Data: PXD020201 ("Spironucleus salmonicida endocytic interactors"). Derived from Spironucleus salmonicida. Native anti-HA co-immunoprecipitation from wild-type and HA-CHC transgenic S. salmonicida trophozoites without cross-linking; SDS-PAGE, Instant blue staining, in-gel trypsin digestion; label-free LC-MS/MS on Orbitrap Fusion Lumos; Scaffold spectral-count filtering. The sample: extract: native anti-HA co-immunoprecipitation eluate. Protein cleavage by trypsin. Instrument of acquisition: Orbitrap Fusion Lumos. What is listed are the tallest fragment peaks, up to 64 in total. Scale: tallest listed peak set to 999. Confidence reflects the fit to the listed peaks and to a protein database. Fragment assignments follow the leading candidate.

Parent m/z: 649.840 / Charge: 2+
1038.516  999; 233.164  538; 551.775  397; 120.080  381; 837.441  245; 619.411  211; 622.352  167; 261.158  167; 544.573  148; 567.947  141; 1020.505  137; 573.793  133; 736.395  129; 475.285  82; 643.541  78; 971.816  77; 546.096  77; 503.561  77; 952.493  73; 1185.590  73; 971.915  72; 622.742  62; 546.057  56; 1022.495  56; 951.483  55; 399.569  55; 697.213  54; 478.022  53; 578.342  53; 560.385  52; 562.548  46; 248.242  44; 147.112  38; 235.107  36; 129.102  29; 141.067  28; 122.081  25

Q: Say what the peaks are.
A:
ion	m/z
y1+ +K	147.112
y4+ +NTL	475.285
y5+ +F	622.352
y6+ +N	736.395
y7+ +T	837.441
y8+ +N	951.483
y9+ +S	1038.516
y10+ +F	1185.590
b2+ +LF	261.158
y1-H2O+	129.102
y9-H2O+	1020.505
a2+	233.164
int FS	235.107
immonium F	120.080

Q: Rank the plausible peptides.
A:
- LFSNTNFNTLK (99%)

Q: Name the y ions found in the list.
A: y1, y4, y5, y6, y7, y8, y9 and y10.

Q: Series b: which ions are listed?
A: b2.

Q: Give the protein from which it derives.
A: Acetyl-CoA synthetase (SS50377_17557, K7R1J6), residues 287 to 297.